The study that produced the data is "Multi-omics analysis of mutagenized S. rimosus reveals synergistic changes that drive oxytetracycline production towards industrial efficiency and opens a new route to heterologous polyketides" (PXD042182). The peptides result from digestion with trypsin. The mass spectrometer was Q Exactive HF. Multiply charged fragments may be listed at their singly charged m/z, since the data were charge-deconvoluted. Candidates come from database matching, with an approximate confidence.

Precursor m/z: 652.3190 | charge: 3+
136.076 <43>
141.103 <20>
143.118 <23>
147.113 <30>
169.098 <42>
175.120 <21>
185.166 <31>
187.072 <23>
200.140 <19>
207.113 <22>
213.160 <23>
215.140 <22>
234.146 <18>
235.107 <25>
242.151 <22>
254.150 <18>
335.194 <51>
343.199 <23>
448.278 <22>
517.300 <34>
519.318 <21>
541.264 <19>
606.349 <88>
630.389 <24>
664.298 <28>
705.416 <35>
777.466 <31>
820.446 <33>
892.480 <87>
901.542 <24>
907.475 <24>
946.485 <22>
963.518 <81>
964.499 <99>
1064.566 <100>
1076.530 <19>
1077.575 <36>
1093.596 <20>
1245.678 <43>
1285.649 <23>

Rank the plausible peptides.
GAFSMSEPALGSDVSAITSK
P(correct): 99%

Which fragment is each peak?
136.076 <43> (unknown)
141.103 <20> (unknown)
143.118 <23> (unknown)
147.113 <30> (y_1+)
169.098 <42> (unknown)
175.120 <21> (unknown)
185.166 <31> (unknown)
187.072 <23> (unknown)
200.140 <19> (unknown)
207.113 <22> (unknown)
213.160 <23> (unknown)
215.140 <22> (unknown)
234.146 <18> (y_2+)
235.107 <25> (unknown)
242.151 <22> (int ALG)
254.150 <18> (unknown)
335.194 <51> (y_3+)
343.199 <23> (unknown)
448.278 <22> (y_4+)
517.300 <34> (unknown)
519.318 <21> (y_5+)
541.264 <19> (int PALGSD)
606.349 <88> (y_6+)
630.389 <24> (unknown)
664.298 <28> (unknown)
705.416 <35> (y_7+)
777.466 <31> (unknown)
820.446 <33> (y_8+)
892.480 <87> (unknown)
901.542 <24> (unknown)
907.475 <24> (y_9+)
946.485 <22> (y_10-H2O+)
963.518 <81> (unknown)
964.499 <99> (y_10+)
1064.566 <100> (unknown)
1076.530 <19> (unknown)
1077.575 <36> (y_11+)
1093.596 <20> (unknown)
1245.678 <43> (y_13+)
1285.649 <23> (unknown)

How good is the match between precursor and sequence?
Using the theoretical m/z of 652.3191, one obtains an error of -0.1 ppm.

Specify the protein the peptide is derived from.
Acyl-CoA dehydrogenase (mmgC6, A0ABY3YV87), residues 126 to 145.

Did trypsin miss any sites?
Zero missed sites.

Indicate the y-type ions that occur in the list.
y1, y2, y3, y4, y5, y6, y7, y8, y9, y10, y11 and y13.